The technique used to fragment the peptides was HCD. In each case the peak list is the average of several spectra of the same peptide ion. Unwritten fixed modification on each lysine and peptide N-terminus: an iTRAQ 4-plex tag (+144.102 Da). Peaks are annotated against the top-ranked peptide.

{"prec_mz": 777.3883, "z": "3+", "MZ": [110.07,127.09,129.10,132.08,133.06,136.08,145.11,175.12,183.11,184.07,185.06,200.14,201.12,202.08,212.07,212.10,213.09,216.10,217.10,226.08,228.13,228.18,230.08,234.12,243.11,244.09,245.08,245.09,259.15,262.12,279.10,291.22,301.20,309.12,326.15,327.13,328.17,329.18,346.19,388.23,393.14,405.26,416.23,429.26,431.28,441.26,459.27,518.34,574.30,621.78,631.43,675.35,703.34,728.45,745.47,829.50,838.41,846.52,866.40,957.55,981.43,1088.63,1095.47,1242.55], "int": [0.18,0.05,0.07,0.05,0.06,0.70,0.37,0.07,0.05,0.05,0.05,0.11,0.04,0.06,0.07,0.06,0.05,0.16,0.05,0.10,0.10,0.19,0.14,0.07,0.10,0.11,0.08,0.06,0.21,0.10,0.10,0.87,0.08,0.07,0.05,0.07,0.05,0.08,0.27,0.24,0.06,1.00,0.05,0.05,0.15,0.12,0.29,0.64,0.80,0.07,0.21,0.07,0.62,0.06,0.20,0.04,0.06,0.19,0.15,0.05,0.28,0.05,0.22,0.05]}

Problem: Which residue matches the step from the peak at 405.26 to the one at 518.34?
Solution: A gap of 113.08 fits leucine or isoleucine (L/I), residue mass 113.08.

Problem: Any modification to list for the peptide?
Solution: No, there is none to report.

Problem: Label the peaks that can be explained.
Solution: y1 +K 291.22, y2 +N 405.26, y3 +L 518.34, y4 +L 631.43, y5 +N 745.47, y6 +T 846.52, y8 +NQ 1088.63, b1 +N 259.15, b2 +S 346.19, b3 +I 459.27, b4 +D 574.30, b5 +E 703.34, b6 +Y 866.40, b7 +D 981.43, b8 +N 1095.47, b9 +F 1242.55, y2-NH3 388.23, y5-NH3 728.45, y6-NH3 829.50, y7-NH3 957.55, b2-H2O 328.17, b3-H2O 441.26, a3 431.28, a5 675.35, a6 838.41, int(SI-H2O) 183.11, int(NL-CO) 200.14, int(SI) 201.12, int(DN-CO) 202.08, int(TN) 216.10, int(NL) 228.13, int(DN) 230.08, int(NF-CO) 234.12, int(NQ) 243.11, int(DE) 245.08, int(NF) 262.12, int(YD) 279.10, int(TNL) 329.18, int(YDN) 393.14, Y immonium 136.08, tag ion 145.11, int(TN) M+1 217.10

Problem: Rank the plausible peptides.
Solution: NSIDEYDNFNQTNLLNK, probability 99%

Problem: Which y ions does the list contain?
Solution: y1, y2, y3, y4, y5, y6 and y8.

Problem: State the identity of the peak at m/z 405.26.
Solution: It is y2 at m/z 405.26: the last 2 residues (NK), charge 1+.

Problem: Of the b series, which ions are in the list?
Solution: b1, b2, b3, b4, b5, b6, b7, b8 and b9.